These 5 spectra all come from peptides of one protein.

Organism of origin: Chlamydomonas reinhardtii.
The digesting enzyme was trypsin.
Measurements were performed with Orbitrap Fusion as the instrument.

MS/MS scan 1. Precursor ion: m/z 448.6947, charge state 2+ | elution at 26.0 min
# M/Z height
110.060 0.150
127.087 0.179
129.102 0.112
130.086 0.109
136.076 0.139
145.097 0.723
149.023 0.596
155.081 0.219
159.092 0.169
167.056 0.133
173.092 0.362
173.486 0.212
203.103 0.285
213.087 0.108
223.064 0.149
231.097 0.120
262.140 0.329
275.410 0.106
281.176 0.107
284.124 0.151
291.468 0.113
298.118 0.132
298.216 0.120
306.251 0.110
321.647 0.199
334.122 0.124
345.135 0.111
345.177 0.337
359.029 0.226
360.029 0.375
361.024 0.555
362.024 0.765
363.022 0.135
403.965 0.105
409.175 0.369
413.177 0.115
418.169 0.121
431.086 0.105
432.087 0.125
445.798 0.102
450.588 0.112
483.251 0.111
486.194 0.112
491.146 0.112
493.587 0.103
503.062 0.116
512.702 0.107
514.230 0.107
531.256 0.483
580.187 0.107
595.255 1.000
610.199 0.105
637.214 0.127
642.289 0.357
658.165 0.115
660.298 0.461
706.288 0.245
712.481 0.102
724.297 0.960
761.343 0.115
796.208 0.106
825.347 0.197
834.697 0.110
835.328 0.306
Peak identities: 262.140 (y2+ +DK) | 409.175 (y3+ +M(ox)) | 595.255 (y4+ +W) | 724.297 (y5+ +E) | 825.347 (y6+ +T) | 413.177 (y6++) | 173.092 (b2+ +AT) | 129.102 (y1-H2O+) | 130.086 (y1-NH3+) | 345.177 (y3-CH4SO+) | 531.256 (y4-CH4SO+) | 660.298 (y5-CH4SO+) | 706.288 (y5-H2O+) | 761.343 (y6-CH4SO+) | 155.081 (b2-H2O+) | 284.124 (b3-H2O+) | 145.097 (a2+) | 159.092 (immonium W)
Candidates, best first:
1. ATEWM(ox)DK (prob. 99%)

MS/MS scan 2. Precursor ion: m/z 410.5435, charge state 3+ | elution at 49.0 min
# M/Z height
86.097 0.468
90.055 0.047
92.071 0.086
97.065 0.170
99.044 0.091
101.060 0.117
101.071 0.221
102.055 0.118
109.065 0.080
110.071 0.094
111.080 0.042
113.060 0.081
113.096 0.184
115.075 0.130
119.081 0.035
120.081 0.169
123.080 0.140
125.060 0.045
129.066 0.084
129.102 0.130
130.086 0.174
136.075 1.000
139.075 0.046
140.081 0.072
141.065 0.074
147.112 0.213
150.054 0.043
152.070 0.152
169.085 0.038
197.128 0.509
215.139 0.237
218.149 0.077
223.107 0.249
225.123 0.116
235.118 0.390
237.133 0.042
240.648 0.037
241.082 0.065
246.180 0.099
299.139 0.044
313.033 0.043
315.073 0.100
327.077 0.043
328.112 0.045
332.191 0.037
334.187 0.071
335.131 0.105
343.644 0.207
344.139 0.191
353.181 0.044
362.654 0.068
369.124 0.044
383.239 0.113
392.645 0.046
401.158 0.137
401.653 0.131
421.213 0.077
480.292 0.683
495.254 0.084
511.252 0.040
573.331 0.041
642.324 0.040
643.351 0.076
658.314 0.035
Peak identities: 147.112 (y1+ +K) | 246.180 (y2+ +V) | 383.239 (y3+ +H) | 480.292 (y4+ +P) | 240.648 (y4++) | 643.351 (y5+ +Y) | 129.102 (y1-H2O+) | 130.086 (y1-NH3+) | 421.213 (y7-H2O++) | 225.123 (b2-H2O+) | 353.181 (b3-H2O+) | 102.055 (a1+) | 215.139 (a2+) | 235.118 (int(PH)) | 237.133 (int(HV)) | 334.187 (int(PHV)) | 86.097 (immonium L/I) | 101.071 (immonium Q) | 110.071 (immonium H) | 136.075 (immonium Y)
Candidates, best first:
1. ELQESYPHVK (prob. 99%)

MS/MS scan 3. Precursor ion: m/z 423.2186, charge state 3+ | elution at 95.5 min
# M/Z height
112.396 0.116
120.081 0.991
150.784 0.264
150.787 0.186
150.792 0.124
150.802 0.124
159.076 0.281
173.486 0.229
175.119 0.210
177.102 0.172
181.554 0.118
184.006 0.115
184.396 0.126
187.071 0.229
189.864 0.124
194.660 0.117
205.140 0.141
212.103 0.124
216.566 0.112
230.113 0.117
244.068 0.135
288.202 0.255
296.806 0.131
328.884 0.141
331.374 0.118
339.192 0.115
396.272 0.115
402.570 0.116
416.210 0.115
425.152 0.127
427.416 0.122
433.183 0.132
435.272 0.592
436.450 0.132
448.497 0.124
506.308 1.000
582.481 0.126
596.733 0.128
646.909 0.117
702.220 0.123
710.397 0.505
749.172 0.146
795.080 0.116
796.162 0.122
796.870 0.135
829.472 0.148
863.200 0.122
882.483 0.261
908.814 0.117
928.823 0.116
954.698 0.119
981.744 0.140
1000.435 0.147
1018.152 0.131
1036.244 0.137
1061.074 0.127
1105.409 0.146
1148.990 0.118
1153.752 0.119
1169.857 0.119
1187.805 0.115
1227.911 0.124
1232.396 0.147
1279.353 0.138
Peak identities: 175.119 (y1+ +R) | 288.202 (y2+ +L) | 435.272 (y3+ +F) | 506.308 (y4+ +A) | 710.397 (y6+ +GF) | 882.483 (y8+ +TA) | 187.071 (b2+ +DA) | 159.076 (a2+) | 230.113 (a3+) | 120.081 (immonium F)
Candidates, best first:
1. DAAQTAGFAFLR (prob. 99%)

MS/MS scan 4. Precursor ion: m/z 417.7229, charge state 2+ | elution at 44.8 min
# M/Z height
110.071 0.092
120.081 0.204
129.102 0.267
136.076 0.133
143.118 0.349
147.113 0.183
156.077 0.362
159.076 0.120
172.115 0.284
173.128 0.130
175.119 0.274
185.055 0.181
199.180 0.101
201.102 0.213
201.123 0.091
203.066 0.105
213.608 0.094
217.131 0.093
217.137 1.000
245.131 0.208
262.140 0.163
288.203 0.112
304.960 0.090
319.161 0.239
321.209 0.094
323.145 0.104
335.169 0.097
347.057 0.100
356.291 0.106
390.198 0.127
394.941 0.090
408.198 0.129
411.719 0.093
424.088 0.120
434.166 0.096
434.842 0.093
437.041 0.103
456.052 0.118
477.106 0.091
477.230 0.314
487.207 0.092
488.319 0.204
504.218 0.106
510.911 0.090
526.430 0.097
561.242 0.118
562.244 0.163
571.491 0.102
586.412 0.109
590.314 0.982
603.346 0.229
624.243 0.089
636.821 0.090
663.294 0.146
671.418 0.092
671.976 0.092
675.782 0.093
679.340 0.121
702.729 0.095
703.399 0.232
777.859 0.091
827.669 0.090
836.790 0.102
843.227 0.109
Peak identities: 147.113 (y1+ +K) | 262.140 (y2+ +D) | 319.161 (y3+ +G) | 390.198 (y4+ +A) | 477.230 (y5+ +S) | 590.314 (y6+ +L) | 703.399 (y7+ +L) | 245.131 (b2+ +ML) | 129.102 (y1-H2O+) | 217.137 (a2+)
Candidates, best first:
1. MLLSAGDK (prob. 99%)

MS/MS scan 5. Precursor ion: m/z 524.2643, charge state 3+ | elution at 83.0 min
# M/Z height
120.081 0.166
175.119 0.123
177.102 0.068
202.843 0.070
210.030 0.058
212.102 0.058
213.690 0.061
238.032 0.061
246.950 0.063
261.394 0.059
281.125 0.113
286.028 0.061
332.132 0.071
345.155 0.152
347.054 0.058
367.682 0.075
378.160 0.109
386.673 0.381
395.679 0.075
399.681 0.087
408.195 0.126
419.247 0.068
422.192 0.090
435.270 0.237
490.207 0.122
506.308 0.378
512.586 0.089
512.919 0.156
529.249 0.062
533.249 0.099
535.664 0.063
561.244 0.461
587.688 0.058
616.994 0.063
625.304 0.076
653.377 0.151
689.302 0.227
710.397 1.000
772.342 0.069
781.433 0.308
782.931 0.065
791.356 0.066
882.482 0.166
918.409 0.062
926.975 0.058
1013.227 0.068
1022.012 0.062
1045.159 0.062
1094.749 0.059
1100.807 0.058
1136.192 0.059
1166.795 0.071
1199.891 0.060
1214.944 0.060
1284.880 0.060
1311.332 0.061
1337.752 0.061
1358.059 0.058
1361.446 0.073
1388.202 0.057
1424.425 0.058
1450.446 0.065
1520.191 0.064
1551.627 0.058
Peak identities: 175.119 (y1+ +R) | 435.270 (y3+ +FL) | 506.308 (y4+ +A) | 653.377 (y5+ +F) | 710.397 (y6+ +G) | 781.433 (y7+ +A) | 882.482 (y8+ +T) | 490.207 (b4+) | 561.244 (b5+ +A) | 281.125 (b5++) | 689.302 (b6+ +Q) | 345.155 (b6++) | 395.679 (b7++ +T) | 918.409 (b9+ +AG) | 625.304 (b6-CH4SO+) | 772.342 (b7-H2O+) | 386.673 (b7-H2O++) | 422.192 (b8-H2O++) | 533.249 (a5+) | 120.081 (immonium F)
Candidates, best first:
1. M(ox)RDAAQTAGFAFLR (prob. 99%)

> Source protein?
Uncharacterized protein (CHLRE_05g233050v5, A8JG73).

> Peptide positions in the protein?
MLLSAGDK (72-79), ELQESYPHVK (90-99), ATEWMDK (100-106), MRDAAQTAGFAFLR (142-155), DAAQTAGFAFLR (144-155).

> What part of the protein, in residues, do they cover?
The covered part amounts to 39 of 180 residues (22%).